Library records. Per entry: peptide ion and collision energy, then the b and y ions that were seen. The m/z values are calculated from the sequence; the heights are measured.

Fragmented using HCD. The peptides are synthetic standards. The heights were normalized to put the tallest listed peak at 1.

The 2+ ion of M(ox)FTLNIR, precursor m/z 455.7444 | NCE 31
175.119  0.17 (y1+); 288.203  0.09 (y2+); 295.111  0.23 (b2+);
396.159  0.05 (b3+); 402.246  0.30 (y3+); 515.330  0.48 (y4+);
616.378  1.00 (y5+); 763.446  0.32 (y6+)

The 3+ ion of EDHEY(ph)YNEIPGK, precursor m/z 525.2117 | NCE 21
147.113  0.02 (y1+); 204.134  0.06 (y2+); 301.187  1.00 (y3+);
329.182  0.07 (y6++); 377.608  0.02 (b5++); 410.714  0.02 (y7++);
414.271  0.23 (y4+); 459.139  0.02 (b6++); 516.161  0.12 (b7++);
543.314  0.23 (y5+); 580.682  0.27 (b8++); 637.224  0.04 (b9++);
657.357  0.20 (y6+); 754.208  0.12 (b5+); 917.271  0.07 (b6+);
1031.314  0.07 (b7+); 1160.357  0.15 (b8+)

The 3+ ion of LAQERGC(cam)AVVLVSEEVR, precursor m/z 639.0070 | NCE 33
175.119  0.13 (y1+); 185.128  0.08 (b2+); 274.187  0.22 (y2+);
359.690  0.01 (y6++); 403.230  0.11 (y3+); 408.195  0.05 (b7++);
443.714  0.19 (b8++); 493.248  0.22 (b9++); 532.273  0.18 (y4+);
542.782  0.10 (b10++); 598.331  0.03 (b5+); 619.305  1.00 (y5+);
655.352  0.01 (b6+); 718.373  0.93 (y6+); 737.396  0.02 (y13++);
801.917  0.05 (y14++); 815.383  0.07 (b7+); 831.457  0.81 (y7+);
865.946  0.20 (y15++); 886.420  0.44 (b8+); 901.465  0.10 (y16++);
930.525  0.49 (y8+); 985.488  0.58 (b9+); 1029.594  0.04 (y9+);
1084.557  0.40 (b10+); 1197.641  0.11 (b11+)

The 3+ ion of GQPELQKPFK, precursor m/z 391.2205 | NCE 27
147.113  0.09 (y1+); 186.087  0.24 (b2+); 294.181  0.03 (y2+);
380.739  0.03 (y6++); 391.234  0.22 (y3+); 445.261  0.03 (y7++);
493.787  1.00 (y8++); 519.329  0.07 (y4+); 647.388  0.06 (y5+);
760.472  0.22 (y6+); 889.514  0.14 (y7+)

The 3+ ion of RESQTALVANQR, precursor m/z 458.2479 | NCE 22
244.632  0.04 (y4++); 251.124  0.02 (b4++); 294.167  0.20 (y5++);
301.648  0.10 (b5++); 303.178  0.03 (y2+); 337.167  0.23 (b6++);
350.709  0.12 (y6++); 393.709  0.21 (b7++); 417.220  0.26 (y3+);
443.243  0.11 (b8++); 478.762  0.02 (b9++); 488.258  1.00 (y4+);
501.242  0.08 (b4+); 587.326  0.81 (y5+); 602.289  0.22 (b5+);
673.326  0.70 (b6+); 700.410  0.50 (y6+); 771.447  0.05 (y7+);
786.410  0.47 (b7+); 885.479  0.03 (b8+)